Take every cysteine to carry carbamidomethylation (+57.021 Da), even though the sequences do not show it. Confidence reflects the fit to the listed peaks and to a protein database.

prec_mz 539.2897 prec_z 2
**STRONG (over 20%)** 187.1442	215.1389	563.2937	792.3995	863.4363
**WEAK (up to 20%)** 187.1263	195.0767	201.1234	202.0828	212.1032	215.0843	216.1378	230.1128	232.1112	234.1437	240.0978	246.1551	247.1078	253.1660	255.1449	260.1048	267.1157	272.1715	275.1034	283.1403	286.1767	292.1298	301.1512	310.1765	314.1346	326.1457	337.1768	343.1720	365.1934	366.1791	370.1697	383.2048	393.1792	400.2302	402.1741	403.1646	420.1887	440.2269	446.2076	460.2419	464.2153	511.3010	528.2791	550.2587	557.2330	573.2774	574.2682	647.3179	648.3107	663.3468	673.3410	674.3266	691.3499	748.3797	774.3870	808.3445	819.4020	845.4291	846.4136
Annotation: 272.17 (y2 +PR) | 400.23 (y3 +Q) | 563.29 (y4 +Y) | 691.35 (y5 +Q) | 792.40 (y6 +T) | 863.44 (y7 +A) | 215.14 (b2 +TL) | 286.18 (b3 +A) | 255.14 (y2-NH3) | 383.20 (y3-NH3) | 674.33 (y5-NH3) | 774.39 (y6-H2O) | 845.43 (y7-H2O) | 846.41 (y7-NH3) | 187.14 (a2) | 212.10 (internal-TQ-H2O) | 230.11 (internal-TQ) | 283.14 (internal-ATQ-H2O) | 292.13 (internal-QY) | 301.15 (internal-ATQ) | 393.18 (internal-TQY) | 420.19 (internal-QYQ) | 464.22 (internal-ATQY)
Candidates, best first: {"TLATQYQPR": "very strong"}
PTMs: none | Monoisotopic mass: 1076.5615 Da | Precursor error: +3.1 ppm | Explained intensity: 78% | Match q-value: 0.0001 | Organism: Leishmania mexicana | Neutral mass: 1076.565 Da | Order taken from the database: T1-L2, P8-R9

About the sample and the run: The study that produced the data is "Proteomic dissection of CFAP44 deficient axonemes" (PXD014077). The sample was taken from Leishmania mexicana MHOM/GT/2001/U1103. Protease used: trypsin. The fragmentation method was HCD, and the measurements were made on Q Exactive.